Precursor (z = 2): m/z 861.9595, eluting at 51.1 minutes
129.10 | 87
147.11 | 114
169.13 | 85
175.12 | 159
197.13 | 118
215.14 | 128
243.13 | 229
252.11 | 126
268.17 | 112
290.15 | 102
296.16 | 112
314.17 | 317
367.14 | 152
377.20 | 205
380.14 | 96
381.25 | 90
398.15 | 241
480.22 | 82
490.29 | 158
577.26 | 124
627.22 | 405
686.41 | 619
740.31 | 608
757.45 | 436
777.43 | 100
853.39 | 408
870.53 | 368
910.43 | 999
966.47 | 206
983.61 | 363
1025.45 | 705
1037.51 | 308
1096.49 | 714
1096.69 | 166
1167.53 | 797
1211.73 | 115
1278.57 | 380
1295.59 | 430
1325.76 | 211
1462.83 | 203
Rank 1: MEHNDIIIAPVLTEK, probability 0.99
Mods: none
From protein: Large ribosomal subunit protein uL23 (rplW, A0A0B7GX70)
Location: 1-15
Precursor neutral mass: 1721.904 Da
Order taken from the database: M1-E2, P10-V11, T13-E14
Identified fragments:
y1-H2O 129.10
y1 147.11
int(PV-CO) 169.13
int(PV) 197.13
int(LT) 215.14
int(HN) 252.11
int(APV) 268.17
int(HND) 367.14
y3 377.20
b3-H2O 380.14
int(IAPV) 381.25
b3 398.15
int(HNDI) 480.22
y4 490.29
b5 627.22
y6 686.41
b6 740.31
y7 757.45
b7 853.39
y8 870.53
b8 966.47
y9 983.61
b9 1037.51
y10 1096.69
y11 1211.73
y12 1325.76
y13 1462.83

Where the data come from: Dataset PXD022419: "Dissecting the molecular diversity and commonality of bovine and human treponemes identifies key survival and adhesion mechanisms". Sample conditions: organism: Treponema phagedenis; material: cell pellet. Proteolytic enzyme: trypsin. Source instrument: Q Exactive.